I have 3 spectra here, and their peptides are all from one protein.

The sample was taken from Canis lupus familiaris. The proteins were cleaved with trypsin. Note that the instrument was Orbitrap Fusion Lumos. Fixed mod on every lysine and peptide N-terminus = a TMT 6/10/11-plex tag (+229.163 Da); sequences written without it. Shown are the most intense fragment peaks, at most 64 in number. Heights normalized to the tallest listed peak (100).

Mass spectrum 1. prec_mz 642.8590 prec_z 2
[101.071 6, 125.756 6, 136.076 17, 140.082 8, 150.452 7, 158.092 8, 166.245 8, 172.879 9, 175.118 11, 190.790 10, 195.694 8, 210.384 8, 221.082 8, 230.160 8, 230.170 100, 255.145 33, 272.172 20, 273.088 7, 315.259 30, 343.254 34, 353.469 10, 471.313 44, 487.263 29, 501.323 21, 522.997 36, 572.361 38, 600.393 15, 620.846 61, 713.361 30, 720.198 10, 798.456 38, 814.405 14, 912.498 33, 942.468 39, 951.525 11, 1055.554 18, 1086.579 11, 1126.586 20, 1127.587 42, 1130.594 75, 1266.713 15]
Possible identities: {"IQTPENTPR": "confident"}
Ion assignments: 101.07 is immonium Q | 158.09 is y(1)-NH3 | 175.12 is y(1) | 230.17 is intact tag | 255.15 is y(2)-NH3 | 272.17 is y(2) | 315.26 is a(1) | 343.25 is b(1) | 471.31 is b(2) | 487.26 is y(4) | 572.36 is b(3) | 713.36 is y(6) | 798.46 is b(5) | 814.41 is y(7) | 912.50 is b(6) | 942.47 is y(8)

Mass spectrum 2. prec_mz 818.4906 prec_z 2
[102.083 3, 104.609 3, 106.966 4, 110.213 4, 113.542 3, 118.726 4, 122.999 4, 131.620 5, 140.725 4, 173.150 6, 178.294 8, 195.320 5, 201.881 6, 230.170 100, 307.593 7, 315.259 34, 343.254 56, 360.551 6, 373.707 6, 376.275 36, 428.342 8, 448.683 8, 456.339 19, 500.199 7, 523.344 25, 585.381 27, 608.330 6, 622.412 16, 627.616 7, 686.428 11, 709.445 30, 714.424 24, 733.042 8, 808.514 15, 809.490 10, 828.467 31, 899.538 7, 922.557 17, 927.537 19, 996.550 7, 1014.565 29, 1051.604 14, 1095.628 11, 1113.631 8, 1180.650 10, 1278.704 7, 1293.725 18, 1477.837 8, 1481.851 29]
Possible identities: {"LLEENVSVFK": "confident"}
Ion assignments: 230.17 is intact tag | 315.26 is a(1) | 343.25 is b(1) | 376.28 is y(1) | 428.34 is a(2) | 456.34 is b(2) | 523.34 is y(2) | 585.38 is b(3) | 622.41 is y(3) | 686.43 is a(4) | 709.45 is y(4) | 714.42 is b(4) | 808.51 is y(5) | 809.49 is p-H2O^2 | 828.47 is b(5) | 899.54 is a(6) | 922.56 is y(6) | 927.54 is b(6) | 996.55 is b(7)-H2O | 1014.57 is b(7) | 1051.60 is y(7) | 1095.63 is b(8)-H2O | 1113.63 is b(8) | 1180.65 is y(8) | 1293.73 is y(9)

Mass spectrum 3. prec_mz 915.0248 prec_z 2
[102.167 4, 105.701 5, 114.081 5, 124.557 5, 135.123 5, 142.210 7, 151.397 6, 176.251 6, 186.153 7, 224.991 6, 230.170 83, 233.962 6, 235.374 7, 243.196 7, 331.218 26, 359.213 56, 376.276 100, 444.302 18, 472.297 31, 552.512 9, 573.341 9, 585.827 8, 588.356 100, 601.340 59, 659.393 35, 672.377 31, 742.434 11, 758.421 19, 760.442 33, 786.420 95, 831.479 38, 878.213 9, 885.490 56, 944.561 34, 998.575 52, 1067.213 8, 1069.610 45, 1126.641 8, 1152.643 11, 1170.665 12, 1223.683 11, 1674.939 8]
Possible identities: {"ELEANVLATAPDK": "confident"}
Ion assignments: 230.17 is intact tag | 331.22 is a(1) | 359.21 is b(1) | 376.28 is y(1) | 444.30 is a(2) | 472.30 is b(2) | 573.34 is a(3) | 588.36 is y(3) | 601.34 is b(3) | 659.39 is y(4) | 672.38 is b(4) | 742.43 is y(5)-H2O | 758.42 is a(5) | 760.44 is y(5) | 786.42 is b(5) | 831.48 is y(6) | 885.49 is b(6) | 944.56 is y(7) | 998.58 is b(7) | 1069.61 is b(8) | 1152.64 is b(9)-H2O | 1170.67 is b(9) | 1223.68 is b(10)-H2O

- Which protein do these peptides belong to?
  Structural maintenance of chromosomes protein (SMC4, A0A8C0TEW8).

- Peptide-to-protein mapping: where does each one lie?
  IQTPENTPR (720-728), ELEANVLATAPDK (877-889), LLEENVSVFK (894-903).

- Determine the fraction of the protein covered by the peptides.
  A total of 32 of 1324 residues (2%).